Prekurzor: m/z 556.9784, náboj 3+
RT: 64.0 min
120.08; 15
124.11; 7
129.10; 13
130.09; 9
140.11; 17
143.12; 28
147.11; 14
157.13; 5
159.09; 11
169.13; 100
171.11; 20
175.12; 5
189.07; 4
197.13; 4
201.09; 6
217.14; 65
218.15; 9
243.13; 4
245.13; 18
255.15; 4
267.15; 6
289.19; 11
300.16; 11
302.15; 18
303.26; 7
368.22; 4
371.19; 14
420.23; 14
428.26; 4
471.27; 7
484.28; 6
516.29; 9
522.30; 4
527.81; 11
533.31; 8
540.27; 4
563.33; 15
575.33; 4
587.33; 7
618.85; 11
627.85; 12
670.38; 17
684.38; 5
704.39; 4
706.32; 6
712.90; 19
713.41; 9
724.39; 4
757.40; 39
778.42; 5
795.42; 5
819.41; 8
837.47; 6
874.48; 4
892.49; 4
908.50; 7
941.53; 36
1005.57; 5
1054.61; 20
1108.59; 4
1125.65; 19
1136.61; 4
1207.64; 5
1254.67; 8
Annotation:
147.11 → y1
218.15 → y2
289.19 → y3
420.23 → y4
533.31 → y5
757.40 → y7
941.53 → y8
471.27 → y8++
1054.61 → y9
527.81 → y9++
1125.65 → y10
563.33 → y10++
627.85 → y11++
684.38 → y12++
712.90 → y13++
778.42 → y14++
245.13 → b2
302.15 → b3
1136.61 → b10
129.10 → y1-H2O
130.09 → y1-NH3
618.85 → y11-H2O++
704.39 → y13-NH3++
217.14 → a2
143.12 → internal GL-CO
171.11 → internal GL
189.07 → internal MG
201.09 → internal EA
243.13 → internal LE
300.16 → internal GLE
371.19 → internal GLEA
522.30 → internal LK[Propionyl]SH
Best hit: LMGLEALK[Propionyl]SHIMAAK, probability 90%
Backbone bonds with an ion: 13 of 14
Taxon: Homo sapiens
Measured neutral mass: 1667.913 Da
Order not fixed by the main ion series: S9-H10

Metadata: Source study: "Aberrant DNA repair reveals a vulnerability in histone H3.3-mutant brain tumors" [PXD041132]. The sample was sourced from Homo sapiens. The study asks how pediatric glioma histone H3.3 mutations (K27M, G34R, G34V) affect histone modifications alongside aberrant DNA repair. U2OS cells expressing SNAP-tagged wild-type or mutant H3.3 were extracted, and histone bands were profiled for post-translational modifications by label-free LC-MS/MS, with solvent blanks included. Conditions of this sample: strain: U2OS; material: cells (histone gel bands from total extract). The peptides result from digestion with trypsin. Acquisition details: instrument Q Exactive HF, fragmentation HCD.